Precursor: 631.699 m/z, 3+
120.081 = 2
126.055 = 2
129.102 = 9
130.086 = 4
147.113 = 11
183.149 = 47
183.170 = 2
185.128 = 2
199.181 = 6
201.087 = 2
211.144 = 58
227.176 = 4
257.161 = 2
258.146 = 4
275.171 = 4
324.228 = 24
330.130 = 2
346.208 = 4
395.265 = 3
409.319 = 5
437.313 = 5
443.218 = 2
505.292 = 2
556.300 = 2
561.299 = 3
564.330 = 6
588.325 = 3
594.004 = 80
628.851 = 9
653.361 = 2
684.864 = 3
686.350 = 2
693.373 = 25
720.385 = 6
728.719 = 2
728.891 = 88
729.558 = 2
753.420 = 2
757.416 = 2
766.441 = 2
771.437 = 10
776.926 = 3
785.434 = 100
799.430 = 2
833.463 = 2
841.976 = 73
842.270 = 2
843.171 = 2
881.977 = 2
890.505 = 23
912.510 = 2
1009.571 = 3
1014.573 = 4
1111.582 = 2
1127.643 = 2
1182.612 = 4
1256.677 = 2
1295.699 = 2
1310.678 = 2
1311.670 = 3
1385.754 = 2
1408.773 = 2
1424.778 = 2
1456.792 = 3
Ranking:
1. LPLIAEEISRPLSQAQK	confident
Molecular formula: C84H145N23O26 | Theoretical neutral mass: 1892.0731 Da | Matched intensity: 91% | Bonds covered: 13 of 16 | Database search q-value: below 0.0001 | Taxon: Scophthalmus maximus | Precursor neutral mass: 1892.075 Da
Ion assignments:
120.081 = 2 [?]
126.055 = 2 [?]
129.102 = 9 [y1-H2O+]
130.086 = 4 [y1-NH3+]
147.113 = 11 [y1+]
183.149 = 47 [a2+]
183.170 = 2 [?]
185.128 = 2 [int IA]
199.181 = 6 [int LI-CO]
201.087 = 2 [int AE]
211.144 = 58 [b2+]
227.176 = 4 [int LI]
257.161 = 2 [y2-H2O+]
258.146 = 4 [y2-NH3+]
275.171 = 4 [y2+]
324.228 = 24 [b3+]
330.130 = 2 [int AEE]
346.208 = 4 [y3+]
395.265 = 3 [int PLIA]
409.319 = 5 [a4+]
437.313 = 5 [b4+]
443.218 = 2 [?]
505.292 = 2 [?]
556.300 = 2 [?]
561.299 = 3 [y5+]
564.330 = 6 [y10++]
588.325 = 3 [?]
594.004 = 80 [y16+++]
628.851 = 9 [y11++]
653.361 = 2 [?]
684.864 = 3 [y12-NH3++]
686.350 = 2 [?]
693.373 = 25 [y12++]
720.385 = 6 [y13-NH3++]
728.719 = 2 [?]
728.891 = 88 [y13++]
729.558 = 2 [?]
753.420 = 2 [y7-H2O+]
757.416 = 2 [?]
766.441 = 2 [b7+]
771.437 = 10 [y7+]
776.926 = 3 [y14-NH3++]
785.434 = 100 [y14++]
799.430 = 2 [?]
833.463 = 2 [y15-NH3++]
841.976 = 73 [y15++]
842.270 = 2 [?]
843.171 = 2 [?]
881.977 = 2 [?]
890.505 = 23 [y16++]
912.510 = 2 [?]
1009.571 = 3 [?]
1014.573 = 4 [y9+]
1111.582 = 2 [?]
1127.643 = 2 [?]
1182.612 = 4 [?]
1256.677 = 2 [?]
1295.699 = 2 [?]
1310.678 = 2 [?]
1311.670 = 3 [?]
1385.754 = 2 [?]
1408.773 = 2 [?]
1424.778 = 2 [?]
1456.792 = 3 [?]

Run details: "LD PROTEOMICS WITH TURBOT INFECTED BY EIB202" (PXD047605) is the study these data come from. The sample was taken from Scophthalmus maximus. Turbot were injected intraperitoneally with PBS, live Edwardsiella piscicida EIB202, or inactivated EIB202 to test how immune stimulation changes the liver lipid droplet proteome. Liver lipid droplets were isolated 48 hours after injection and analysed by label-free quantitative proteomics. The sample: material: liver lipid droplets; time: 48 hours post-injection; treatment: PBS injection (control). The sample was digested using trypsin. Fragment spectra were generated by HCD and measured on Q Exactive HF.